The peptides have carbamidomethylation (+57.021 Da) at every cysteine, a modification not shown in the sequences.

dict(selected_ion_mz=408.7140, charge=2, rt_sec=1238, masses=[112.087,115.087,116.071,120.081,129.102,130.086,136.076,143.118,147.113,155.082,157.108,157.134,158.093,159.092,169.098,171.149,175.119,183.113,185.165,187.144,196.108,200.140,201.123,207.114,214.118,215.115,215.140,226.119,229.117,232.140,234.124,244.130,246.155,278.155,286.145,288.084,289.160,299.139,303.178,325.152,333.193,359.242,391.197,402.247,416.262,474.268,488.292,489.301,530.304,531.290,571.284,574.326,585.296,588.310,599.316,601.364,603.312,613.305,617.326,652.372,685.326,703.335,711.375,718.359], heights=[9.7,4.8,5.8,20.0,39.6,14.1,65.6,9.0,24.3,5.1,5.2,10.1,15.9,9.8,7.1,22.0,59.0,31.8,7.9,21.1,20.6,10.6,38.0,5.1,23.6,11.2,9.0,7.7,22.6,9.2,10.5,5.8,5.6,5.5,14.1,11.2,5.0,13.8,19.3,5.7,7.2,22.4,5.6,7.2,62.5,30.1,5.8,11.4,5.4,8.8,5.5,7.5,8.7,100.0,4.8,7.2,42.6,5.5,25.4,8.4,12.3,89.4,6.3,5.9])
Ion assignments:
112.09 → immonium R-NH3
157.11 → y1-H2O
158.09 → y1-NH3
175.12 → y1
201.12 → a2
215.12 → y2-NH3
229.12 → b2
232.14 → y2
288.08 → int. DGD
303.18 → y3
416.26 → y4
531.29 → y5
571.28 → y6-NH3
585.30 → b6
588.31 → y6
685.33 → y7-H2O
703.34 → y7
Ranked matches:
* LDGDLAGR (confidence 99%)
Modifications: none
Calculated mass: 815.4137 Da
Error: -0.3 ppm
Matched intensity: 43%
Bond coverage: 7 of 7
Source protein: Creatine kinase B-type (CKB, P12277)
Protein positions: 165-172
Organism: Homo sapiens
Peptide ends: one end was not made by the enzyme
Order not shown by the fragments: none

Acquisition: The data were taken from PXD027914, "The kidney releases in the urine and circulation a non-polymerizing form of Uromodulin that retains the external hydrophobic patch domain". The sample was sourced from Homo sapiens. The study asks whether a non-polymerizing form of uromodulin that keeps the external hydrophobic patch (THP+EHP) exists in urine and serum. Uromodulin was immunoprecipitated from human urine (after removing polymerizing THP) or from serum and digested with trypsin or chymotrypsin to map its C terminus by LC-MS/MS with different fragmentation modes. Conditions of this sample: material: urine; method: Orbitrap Exploris 480, FAIMS 3 compensation voltages, 180 min gradient. Cleavage enzyme: trypsin. MS2 fragmentation method: HCD.